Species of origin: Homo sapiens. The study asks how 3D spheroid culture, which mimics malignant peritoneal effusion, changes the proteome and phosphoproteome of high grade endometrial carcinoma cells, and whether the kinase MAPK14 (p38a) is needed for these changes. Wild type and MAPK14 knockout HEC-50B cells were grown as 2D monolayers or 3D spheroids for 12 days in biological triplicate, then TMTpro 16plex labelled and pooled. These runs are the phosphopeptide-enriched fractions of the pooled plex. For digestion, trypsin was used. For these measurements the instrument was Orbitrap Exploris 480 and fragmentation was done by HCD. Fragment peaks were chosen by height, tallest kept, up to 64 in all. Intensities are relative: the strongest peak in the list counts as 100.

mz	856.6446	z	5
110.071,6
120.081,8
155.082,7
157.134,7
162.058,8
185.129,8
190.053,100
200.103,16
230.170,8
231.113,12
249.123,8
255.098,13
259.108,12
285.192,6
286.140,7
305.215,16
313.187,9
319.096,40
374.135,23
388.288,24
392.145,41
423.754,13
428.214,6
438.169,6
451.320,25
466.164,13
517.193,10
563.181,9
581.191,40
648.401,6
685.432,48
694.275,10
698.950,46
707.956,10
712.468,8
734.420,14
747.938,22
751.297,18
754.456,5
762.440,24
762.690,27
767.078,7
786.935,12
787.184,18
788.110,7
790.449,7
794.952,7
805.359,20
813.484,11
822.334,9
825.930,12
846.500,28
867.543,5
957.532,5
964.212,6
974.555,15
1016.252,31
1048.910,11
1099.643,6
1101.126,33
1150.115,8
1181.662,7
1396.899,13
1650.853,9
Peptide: [Acetyl]-M[Oxidation]EFDLGAALEPTSQK[TMTpro]PGVGAGHGGDPK[TMTpro]LS[Phospho]PHK[TMTpro]
Confidence in the match: 0.99
Could also be: none
Modifications: acetylation on the N-terminus, oxidation on M1, a TMTpro tag on K15, a TMTpro tag on K27, phosphorylation on S29 and a TMTpro tag on K32; Molecular formula: C167[13C]21H300N43[15N]6O59PS; Calculated monoisotopic mass: 4278.1966 Da; Precursor mass error: -2.3 ppm; Share of listed intensity explained: 69%; Bonds covered: 12 of 31; Source protein: Immortalization up-regulated protein (IMUP, Q9GZP8); Protein's organism: Homo sapiens; Measured neutral mass: 4278.187 Da; Order taken from the database: A8-E10, P11-K15, P16-D25, P26-S29, P30-H31
Assignments:
110.071,6 imm H
120.081,8 imm F
155.082,7 int PG
157.134,7 int AL-CO
162.058,8 a1
185.129,8 int AL
190.053,100 b1
200.103,16 int GAA
230.170,8 ?
231.113,12 ?
249.123,8 ?
255.098,13 b2-CH4SO
259.108,12 ?
285.192,6 ?
286.140,7 int DLG
305.215,16 whole tag
313.187,9 int LGAA
319.096,40 b2
374.135,23 int EFD-H2O
388.288,24 ?
392.145,41 int EFD
423.754,13 ?
428.214,6 ?
438.169,6 a3
451.320,25 y1
466.164,13 b3
517.193,10 b4-CH4SO
563.181,9 b4-H2O
581.191,40 b4
648.401,6 int SQK[TMTpro]
685.432,48 y3
694.275,10 b5
698.950,46 y7-H3PO4++
707.956,10 ?
712.468,8 ?
734.420,14 ?
747.938,22 y7++
751.297,18 b6
754.456,5 y4-H3PO4
762.440,24 ?
762.690,27 ?
767.078,7 y17+++
786.935,12 ?
787.184,18 ?
788.110,7 ?
790.449,7 ?
794.952,7 ?
805.359,20 ?
813.484,11 y10-H3PO4++
822.334,9 b7
825.930,12 ?
846.500,28 int PTSQK[TMTpro]
867.543,5 y5-H3PO4
957.532,5 ?
964.212,6 ?
974.555,15 y14-H3PO4++
1016.252,31 ?
1048.910,11 y22+++
1099.643,6 ?
1101.126,33 y17-H3PO4++
1150.115,8 y17++
1181.662,7 ?
1396.899,13 y7-H3PO4
1650.853,9 ?